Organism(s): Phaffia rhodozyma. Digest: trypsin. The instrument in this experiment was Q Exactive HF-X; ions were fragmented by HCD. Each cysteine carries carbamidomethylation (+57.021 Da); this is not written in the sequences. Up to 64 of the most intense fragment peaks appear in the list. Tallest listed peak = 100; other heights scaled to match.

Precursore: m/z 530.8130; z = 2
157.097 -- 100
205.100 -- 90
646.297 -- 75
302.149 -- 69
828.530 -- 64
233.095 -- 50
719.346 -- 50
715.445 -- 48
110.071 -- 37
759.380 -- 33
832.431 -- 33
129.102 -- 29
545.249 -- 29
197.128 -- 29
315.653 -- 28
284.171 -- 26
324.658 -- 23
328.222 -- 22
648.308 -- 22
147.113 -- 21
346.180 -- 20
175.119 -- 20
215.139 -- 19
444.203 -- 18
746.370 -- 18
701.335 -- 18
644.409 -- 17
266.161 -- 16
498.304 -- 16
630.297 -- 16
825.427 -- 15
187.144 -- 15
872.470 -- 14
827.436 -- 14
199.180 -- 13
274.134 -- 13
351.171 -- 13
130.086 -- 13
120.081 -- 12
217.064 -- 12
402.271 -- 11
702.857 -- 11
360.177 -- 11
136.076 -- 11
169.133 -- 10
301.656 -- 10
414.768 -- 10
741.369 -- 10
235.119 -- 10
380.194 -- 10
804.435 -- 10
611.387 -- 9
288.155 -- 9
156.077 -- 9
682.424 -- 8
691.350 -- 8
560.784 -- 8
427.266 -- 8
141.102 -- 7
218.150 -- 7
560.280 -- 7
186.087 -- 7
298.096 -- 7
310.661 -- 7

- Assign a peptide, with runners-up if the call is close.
  TMLAK[GG]ALAK (prob. 99%)

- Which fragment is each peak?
  y1-H2O at 129.102, y1-NH3 at 130.086, y1 at 147.113, a2 at 205.100, y2 at 218.150, b2 at 233.095, b3 at 346.180, y4 at 402.271, y7++ at 414.768, internal LAK[GG] at 427.266, internal LAK[GG]A at 498.304, y5 at 644.409, y6 at 715.445, y7 at 828.530

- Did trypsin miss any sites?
  No.

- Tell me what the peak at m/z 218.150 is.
  The peak at m/z 218.150 belongs to y2, i.e. the last 2 residues (AK), charge 1+.